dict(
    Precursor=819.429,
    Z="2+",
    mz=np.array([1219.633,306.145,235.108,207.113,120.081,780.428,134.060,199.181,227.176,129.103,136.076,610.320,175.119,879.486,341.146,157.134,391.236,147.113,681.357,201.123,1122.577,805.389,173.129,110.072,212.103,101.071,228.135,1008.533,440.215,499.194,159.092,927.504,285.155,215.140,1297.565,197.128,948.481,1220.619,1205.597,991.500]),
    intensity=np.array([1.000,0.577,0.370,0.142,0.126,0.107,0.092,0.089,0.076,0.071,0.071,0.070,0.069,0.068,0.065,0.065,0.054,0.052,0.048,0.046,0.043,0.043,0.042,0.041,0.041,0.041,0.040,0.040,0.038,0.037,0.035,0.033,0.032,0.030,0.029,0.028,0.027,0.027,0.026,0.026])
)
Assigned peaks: [(175.119, "y1"), (681.357, "y5"), (780.428, "y6"), (1008.533, "y8"), (1122.577, "y9"), (1219.633, "y10"), (610.320, "y10++"), (235.108, "b2"), (306.145, "b3"), (207.113, "a2"), (173.129, "VT-CO internal"), (201.123, "VT internal"), (212.103, "PN internal"), (341.146, "PNE internal"), (440.215, "PNEV internal"), (120.081, "F immonium"), (136.076, "Y immonium")]
Top candidate: SFAIPNEVVTYLER (very strong)
Mods: none; Molecular formula: C75H116N18O23; Intensity explained: 73%; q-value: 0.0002; Organism: Trypanosoma brucei

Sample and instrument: Biological source: Trypanosoma brucei. Experimental condition: material: cells; time: bloodstream form. Enzyme: trypsin. Data acquired on Q Exactive. Fragment peaks have been charge-reduced to 1+ wherever their charge could be determined.